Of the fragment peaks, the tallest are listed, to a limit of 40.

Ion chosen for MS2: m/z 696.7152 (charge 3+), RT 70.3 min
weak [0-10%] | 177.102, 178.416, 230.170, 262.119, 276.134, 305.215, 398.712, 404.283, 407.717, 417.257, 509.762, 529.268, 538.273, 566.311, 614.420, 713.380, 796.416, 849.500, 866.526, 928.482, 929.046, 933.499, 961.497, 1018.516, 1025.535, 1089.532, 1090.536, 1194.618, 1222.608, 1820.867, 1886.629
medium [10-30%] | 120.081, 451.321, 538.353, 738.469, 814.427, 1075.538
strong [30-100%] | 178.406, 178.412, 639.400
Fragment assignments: 120.081 [imm(F)], 262.119 [FGG internal], 276.134 [FQ internal], 305.215 [cleaved tag], 451.321 [y1], 538.353 [y2], 566.311 [b3], 639.400 [y3], 713.380 [b4], 738.469 [y4], 796.416 [b5-18], 814.427 [b5], 849.500 [y5-17], 866.526 [y5], 933.499 [a6], 961.497 [b6], 1018.516 [b7], 1075.538 [b8], 1194.618 [a9], 1222.608 [b9]
Putative peptide: [TMTpro]-SSSFTFGGFQVTSK[TMTpro]
Confidence in the match: 99%
PTMs: a TMTpro tag on the N-terminus and a TMTpro tag on K14 | Theoretical neutral mass: 2087.1185 Da | Precursor error: +2.5 ppm | Backbone bonds with an ion: 11 of 13 | From protein: Biotin--protein ligase (HLCS, P50747) | Taxon: Homo sapiens | Neutral mass: 2087.124 Da

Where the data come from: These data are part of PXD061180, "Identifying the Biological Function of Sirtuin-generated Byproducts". Sample from Homo sapiens. Experimental condition: strain: HCT116; material: cell lysate; extract: soluble fraction after 48-58 °C heat gradient; multiplexed treatments: water control, O-acetyl-ADP-ribose, ADP-ribose, nicotinamide, NAD, AMP (1 mM each). enzyme=trypsin. Instrument: Orbitrap Fusion Lumos (fragmentation by HCD).